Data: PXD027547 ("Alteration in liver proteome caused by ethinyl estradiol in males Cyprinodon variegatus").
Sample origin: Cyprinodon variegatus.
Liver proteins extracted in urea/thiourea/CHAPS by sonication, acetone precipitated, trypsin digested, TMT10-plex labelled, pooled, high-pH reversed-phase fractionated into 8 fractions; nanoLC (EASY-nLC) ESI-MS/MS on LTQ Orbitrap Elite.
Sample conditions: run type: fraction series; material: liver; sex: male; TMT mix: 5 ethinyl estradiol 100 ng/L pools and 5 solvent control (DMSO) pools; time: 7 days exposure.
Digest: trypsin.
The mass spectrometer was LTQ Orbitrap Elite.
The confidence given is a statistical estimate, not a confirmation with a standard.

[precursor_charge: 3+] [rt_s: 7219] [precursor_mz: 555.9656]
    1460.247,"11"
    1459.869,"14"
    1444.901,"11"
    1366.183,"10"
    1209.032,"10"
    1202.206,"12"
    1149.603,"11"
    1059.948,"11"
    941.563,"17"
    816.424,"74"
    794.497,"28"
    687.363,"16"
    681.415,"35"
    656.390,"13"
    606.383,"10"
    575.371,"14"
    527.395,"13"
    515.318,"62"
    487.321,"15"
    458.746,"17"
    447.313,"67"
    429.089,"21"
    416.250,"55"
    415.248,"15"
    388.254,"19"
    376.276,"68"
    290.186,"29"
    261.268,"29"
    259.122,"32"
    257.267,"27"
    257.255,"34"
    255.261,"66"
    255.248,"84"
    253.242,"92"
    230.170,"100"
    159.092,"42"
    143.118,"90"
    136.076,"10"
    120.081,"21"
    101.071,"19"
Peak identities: 376.276: y1 +K[+229.1629]; 447.313: y2 +A; 575.371: y3 +Q; 416.250: b1 +[+229.1629]-W; 515.318: b2 +V; 816.424: b4 +WD; 388.254: a1; 487.321: a2; 101.071: Imm-Q; 159.092: Imm-W; 230.170: whole tag
Rank 1: [+229.1629]-WVWDM[+15.9949]QQAK[+229.1629], probability 99%
Mods: a TMT 6/10/11-plex tag on the N-terminus, oxidation on M5 and a TMT 6/10/11-plex tag on K9 | Chemical formula: C71[13C]8H118N16[15N]2O19S | Precursor error: -0.0 ppm | Protein: Cytochrome P450 family 8 subfamily B member 1, tandem duplicate 2 (A0A3Q2ECB1) | Location: 272-280 | Order taken from the database: W3-D4, M5-Q6